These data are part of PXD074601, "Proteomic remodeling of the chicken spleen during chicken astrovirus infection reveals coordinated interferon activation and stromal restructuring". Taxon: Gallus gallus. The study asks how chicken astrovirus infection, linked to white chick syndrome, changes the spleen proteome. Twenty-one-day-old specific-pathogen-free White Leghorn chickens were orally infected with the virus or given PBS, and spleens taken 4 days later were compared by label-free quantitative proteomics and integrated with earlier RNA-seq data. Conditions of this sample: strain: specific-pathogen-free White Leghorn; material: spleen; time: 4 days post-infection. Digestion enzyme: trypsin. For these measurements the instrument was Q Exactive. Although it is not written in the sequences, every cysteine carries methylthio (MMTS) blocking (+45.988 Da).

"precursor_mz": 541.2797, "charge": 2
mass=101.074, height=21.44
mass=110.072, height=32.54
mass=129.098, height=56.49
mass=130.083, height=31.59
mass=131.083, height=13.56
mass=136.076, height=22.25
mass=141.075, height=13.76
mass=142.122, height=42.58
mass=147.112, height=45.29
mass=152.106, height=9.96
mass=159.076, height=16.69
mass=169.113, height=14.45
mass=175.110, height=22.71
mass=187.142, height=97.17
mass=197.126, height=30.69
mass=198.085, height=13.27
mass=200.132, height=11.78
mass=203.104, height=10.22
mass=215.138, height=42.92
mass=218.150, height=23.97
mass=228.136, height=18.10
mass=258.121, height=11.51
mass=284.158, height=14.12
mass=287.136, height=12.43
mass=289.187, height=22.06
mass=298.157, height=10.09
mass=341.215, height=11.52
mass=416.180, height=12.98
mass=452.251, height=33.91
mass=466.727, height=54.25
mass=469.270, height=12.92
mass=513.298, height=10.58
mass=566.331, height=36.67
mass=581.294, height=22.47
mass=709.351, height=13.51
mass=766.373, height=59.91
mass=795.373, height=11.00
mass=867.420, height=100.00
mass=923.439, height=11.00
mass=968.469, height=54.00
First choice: ITTGQEYAAK, confident, 99%
PTMs: none | Elemental formula: C47H76N12O17 | Calculated monoisotopic mass: 1080.5451 Da | Matched intensity: 56% | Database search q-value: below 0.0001 | Neutral mass: 1080.545 Da
Assigned peaks:
- Imm-Y, 136.08
- y1, 147.11
- internal-TG, 159.08
- a2, 187.14
- b2-H2O, 197.13
- internal-TT, 203.10
- b2, 215.14
- y2, 218.15
- internal-TGQ, 287.14
- y3, 289.19
- internal-TGQE, 416.18
- y4, 452.25
- y5, 581.29
- y6, 709.35
- y7, 766.37
- y8, 867.42
- y9, 968.47